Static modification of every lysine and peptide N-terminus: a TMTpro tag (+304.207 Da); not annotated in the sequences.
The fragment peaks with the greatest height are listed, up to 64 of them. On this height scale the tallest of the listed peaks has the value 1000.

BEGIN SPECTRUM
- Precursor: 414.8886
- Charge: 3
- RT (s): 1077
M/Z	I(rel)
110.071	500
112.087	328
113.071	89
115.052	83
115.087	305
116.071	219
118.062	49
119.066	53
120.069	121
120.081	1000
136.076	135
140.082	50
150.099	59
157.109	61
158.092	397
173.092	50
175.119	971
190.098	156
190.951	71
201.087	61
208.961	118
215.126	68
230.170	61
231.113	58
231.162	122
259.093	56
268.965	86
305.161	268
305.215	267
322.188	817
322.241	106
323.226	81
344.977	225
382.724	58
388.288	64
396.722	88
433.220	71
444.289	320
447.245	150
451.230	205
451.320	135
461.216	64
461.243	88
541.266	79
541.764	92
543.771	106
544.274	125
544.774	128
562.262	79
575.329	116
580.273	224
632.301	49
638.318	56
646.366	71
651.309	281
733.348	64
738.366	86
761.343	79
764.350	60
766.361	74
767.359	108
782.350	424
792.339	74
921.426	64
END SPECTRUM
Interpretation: RMAEEFR (confidence 99%)
Mods: only the fixed ones | Formula: C47[13C]7H88N14[15N]2O15S | Share of listed intensity explained: 56% | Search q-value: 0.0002 | Source protein: DNA-directed RNA polymerase II subunit RPB1 (POLR2A, P24928) | Location: 1053-1059 | Species: Homo sapiens | Observed mass: 1241.644 Da | Stretches of unproven order: none
Ion assignments:
m/z 120.081: Imm-F
m/z 175.119: y1
m/z 322.188: y2
m/z 782.350: y6
m/z 158.092: y1-NH3
m/z 112.087: Imm-R-NH3
m/z 651.309: y5
m/z 305.161: y2-NH3
m/z 305.215: cleaved tag
m/z 580.273: y4
m/z 451.230: y3
m/z 231.162: b1²⁺
m/z 575.329: b2-NH3
m/z 396.722: b4²⁺
m/z 461.243: b5²⁺
m/z 562.262: y4-H2O
m/z 646.366: b3-NH3
m/z 433.220: y3-H2O
m/z 157.109: y1-H2O
m/z 201.087: internal AE
m/z 259.093: internal EE
m/z 173.092: internal AE-CO

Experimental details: Taxon: Homo sapiens. Recorded for this sample: strain: LNCaP; material: nuclear lysate. The peptides come from proteins digested with trypsin. Setup: Orbitrap Exploris 480, HCD.